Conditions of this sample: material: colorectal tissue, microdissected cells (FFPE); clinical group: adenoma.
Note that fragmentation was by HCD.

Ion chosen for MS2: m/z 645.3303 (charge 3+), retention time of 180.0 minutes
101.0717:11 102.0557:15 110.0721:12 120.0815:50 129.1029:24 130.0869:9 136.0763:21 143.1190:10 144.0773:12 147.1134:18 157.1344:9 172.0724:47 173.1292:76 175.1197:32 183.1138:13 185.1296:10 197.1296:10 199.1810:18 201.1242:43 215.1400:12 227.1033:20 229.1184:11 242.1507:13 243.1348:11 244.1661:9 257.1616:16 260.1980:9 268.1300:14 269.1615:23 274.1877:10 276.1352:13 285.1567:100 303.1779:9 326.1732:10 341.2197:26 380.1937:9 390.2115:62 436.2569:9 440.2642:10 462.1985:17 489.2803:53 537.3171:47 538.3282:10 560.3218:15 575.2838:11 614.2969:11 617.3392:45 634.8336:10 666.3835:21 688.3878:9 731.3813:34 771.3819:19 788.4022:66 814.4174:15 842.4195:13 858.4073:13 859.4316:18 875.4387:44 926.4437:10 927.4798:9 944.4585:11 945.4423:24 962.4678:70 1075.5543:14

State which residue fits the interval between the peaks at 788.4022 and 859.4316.
Subtraction gives 71.0294, which matches the residue mass of alanine (A) (71.0371).

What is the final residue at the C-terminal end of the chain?
The residue is arginine (R).

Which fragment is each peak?
y1 175.1197, y2 303.1779, y3 390.2115, y4 489.2803, y5 560.3218, y6 617.3392, y9 875.4387, y10 962.4678, y11 1075.5543, b2 172.0724, b3 285.1567, b7 731.3813, b8 788.4022, b9 859.4316, y9-NH3 858.4073, y10-H2O 944.4585, y10-NH3 945.4423, b3-NH3 268.1300, a2 144.0773, a3 257.1616, internal AL-CO 157.1344, internal LS-CO 173.1292, internal LS-H2O 183.1138, internal AL 185.1296, internal LS 201.1242, internal ID 229.1184, internal GAL 242.1507, internal AFG 276.1352, immonium Q 101.0717, immonium F 120.0815

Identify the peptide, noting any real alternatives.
{"NGLIDAFGALSSGNGAVSQR": "confident, 99%"}